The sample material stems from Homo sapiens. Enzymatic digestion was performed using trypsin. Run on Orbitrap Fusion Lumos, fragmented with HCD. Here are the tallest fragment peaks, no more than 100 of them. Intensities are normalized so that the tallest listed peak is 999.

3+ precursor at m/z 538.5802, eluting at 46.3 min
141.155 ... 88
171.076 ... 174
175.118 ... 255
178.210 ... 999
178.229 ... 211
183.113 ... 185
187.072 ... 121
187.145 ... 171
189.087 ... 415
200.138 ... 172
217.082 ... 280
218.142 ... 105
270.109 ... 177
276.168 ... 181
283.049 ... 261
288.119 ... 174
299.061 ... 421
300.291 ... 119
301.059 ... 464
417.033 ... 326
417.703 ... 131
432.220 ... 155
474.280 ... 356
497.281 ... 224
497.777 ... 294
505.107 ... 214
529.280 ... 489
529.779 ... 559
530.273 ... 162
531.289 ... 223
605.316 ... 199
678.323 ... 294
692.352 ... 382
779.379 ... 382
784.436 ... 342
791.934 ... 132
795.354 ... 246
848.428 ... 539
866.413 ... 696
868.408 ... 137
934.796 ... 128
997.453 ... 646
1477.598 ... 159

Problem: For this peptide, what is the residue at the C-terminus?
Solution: Arginine, symbol R.

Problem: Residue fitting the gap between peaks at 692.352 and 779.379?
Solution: The difference is 87.027, which corresponds to serine (S), residue mass 87.032.

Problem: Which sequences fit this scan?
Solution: SEGETIMSSSMGK[GG]R (99%)

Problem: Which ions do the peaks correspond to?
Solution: y_7 at 866.413, y_8 at 997.453, a_2 at 189.087, y_5 at 692.352, y_6 at 779.379, y_3 at 474.280, b_2 at 217.082, y_1 at 175.118, y_4 at 605.316, internal-GET-H2O at 270.109, internal-GET at 288.119